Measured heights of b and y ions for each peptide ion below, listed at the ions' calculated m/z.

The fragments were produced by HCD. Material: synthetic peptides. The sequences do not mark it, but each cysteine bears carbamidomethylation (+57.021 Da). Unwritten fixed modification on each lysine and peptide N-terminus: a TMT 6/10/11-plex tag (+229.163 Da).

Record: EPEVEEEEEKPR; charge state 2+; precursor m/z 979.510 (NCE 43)
175.12	14	y1+
272.17	28	y2+
359.21	100	b1+
456.27	6	b2+
585.31	26	b3+
629.43	34	y3+
684.38	6	b4+
751.88	4	y10++
758.47	20	y4+
800.41	5	y11++
813.42	7	b5+
887.51	18	y5+
942.46	4	b6+
1016.56	14	y6+
1071.50	7	b7+
1145.60	11	y7+
1274.64	6	y8+
1373.71	11	y9+
1599.81	26	y11+

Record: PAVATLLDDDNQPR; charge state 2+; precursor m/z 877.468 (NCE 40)
175.12	15	y1+
272.17	33	y2+
327.22	4	b1+
398.26	78	b2+
400.23	10	y3+
497.33	44	b3+
514.27	100	y4+
568.37	31	b4+
629.30	43	y5+
669.41	31	b5+
744.33	40	y6+
782.50	16	b6+
859.35	3	y7+
895.58	5	b7+
972.44	4	y8+
1010.61	5	b8+
1085.52	4	y9+
1125.64	2	b9+
1186.57	4	y10+
1240.66	4	b10+
1257.61	6	y11+
1354.71	1	b11+
1356.68	3	y12+
1427.71	2	y13+
1579.82	2	b13+

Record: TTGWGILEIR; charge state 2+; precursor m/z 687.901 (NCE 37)
175.12	48	y1+
288.20	100	y2+
331.22	19	b1+
417.25	4	y3+
432.27	10	b2+
489.29	11	b3+
530.33	5	y4+
643.41	2	y5+
675.37	14	b4+
700.44	11	y6+
732.39	55	b5+
845.47	54	b6+
886.51	6	y7+
943.54	17	y8+
958.56	29	b7+
1044.58	29	y9+
1087.60	51	b8+
1200.68	10	b9+

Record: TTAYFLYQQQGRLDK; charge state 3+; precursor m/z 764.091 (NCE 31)
331.22	34	b1+
376.28	100	y1+
380.75	2	y4++
409.26	6	y5++
432.27	18	b2+
473.29	5	y6++
491.30	19	y2+
503.30	25	b3+
537.32	4	y7++
601.35	5	y8++
604.39	19	y3+
666.37	33	b4+
682.88	8	y9++
739.42	13	y10++
812.95	13	y11++
813.43	43	b5+
817.51	4	y5+
843.94	6	b12++
894.49	10	y12++
926.52	26	b6+
930.00	7	y13++
945.57	4	y6+
958.00	18	b14++
980.53	12	y14++
1073.63	3	y7+
1089.58	9	b7+
1217.64	4	b8+

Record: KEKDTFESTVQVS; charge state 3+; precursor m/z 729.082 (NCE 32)
106.05	11	y1+
205.12	23	y2+
333.18	9	y3+
358.74	2	b2++
537.37	4	b3++
587.43	4	b1+
594.88	53	b4++
645.41	9	b5++
716.47	4	b2+
718.94	9	b6++
783.46	42	b7++
826.98	41	b8++
877.50	100	b9++
927.03	72	b10++
991.06	62	b11++
1188.76	1	b4+

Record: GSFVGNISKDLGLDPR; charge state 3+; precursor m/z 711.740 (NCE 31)
175.12	3	y1+
272.17	75	y2+
620.36	1	b4+
670.39	1	y6+
674.90	1	b9++
732.42	7	b10++
788.96	2	b11++
817.47	1	b12++
874.01	2	b13++
931.52	100	b14++

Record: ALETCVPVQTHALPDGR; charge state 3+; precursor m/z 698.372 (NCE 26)
175.12	3	y1+
232.14	100	y2+
301.21	4	b1+
347.17	1	y3+
383.20	20	y7++
414.29	4	b2+
433.73	12	y8++
444.22	34	y4+
497.76	10	y9++
543.33	10	b3+
547.29	2	y10++
557.30	21	y5+
595.82	65	y11++
628.34	36	y6+
644.38	11	b4+
645.35	5	y12++
725.37	2	y13++
733.39	20	b11++
765.40	26	y7+
768.91	37	b12++
775.89	2	y14++
804.41	42	b5+
825.45	36	b13++
866.45	24	y8+
896.95	1	y16++
903.48	67	b6+
931.49	48	b15++
960.00	1	b16++
994.51	17	y9+
1093.57	6	y10+
1099.60	10	b8+
1190.63	32	y11+
1227.66	5	b9+
1328.71	5	b10+

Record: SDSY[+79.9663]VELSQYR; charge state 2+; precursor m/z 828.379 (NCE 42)
175.12	100	y1+
317.20	30	b1+
338.18	32	y2+
432.23	87	b2+
466.24	16	y3+
519.26	33	b3+
553.27	26	y4+
666.36	38	y5+
762.29	33	b4+
795.40	11	y6+
861.36	22	b5+
894.47	8	y7+
990.40	38	b6+
1103.49	5	b7+
1137.50	2	y8+
1190.52	1	b8+
1224.53	13	y9+
1339.56	3	y10+

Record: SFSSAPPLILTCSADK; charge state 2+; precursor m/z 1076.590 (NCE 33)
317.20	13	b1+
376.28	59	y1+
464.27	14	b2+
491.30	10	y2+
551.30	16	b3+
562.34	6	y3+
638.33	47	b4+
649.37	10	y4+
673.88	1	y10++
709.37	100	b5+
722.41	47	y11++
806.42	7	b6+
809.40	12	y5+
910.45	20	y6+
1016.56	12	b8+
1023.53	23	y7+
1129.65	12	b9+
1136.62	10	y8+
1242.73	6	b10+
1249.70	3	y9+
1343.78	3	b11+
1346.76	14	y10+
1443.81	57	y11+
1503.81	1	b12+
1514.84	6	y12+
1601.88	4	y13+
1688.91	3	y14+
1776.90	2	b15+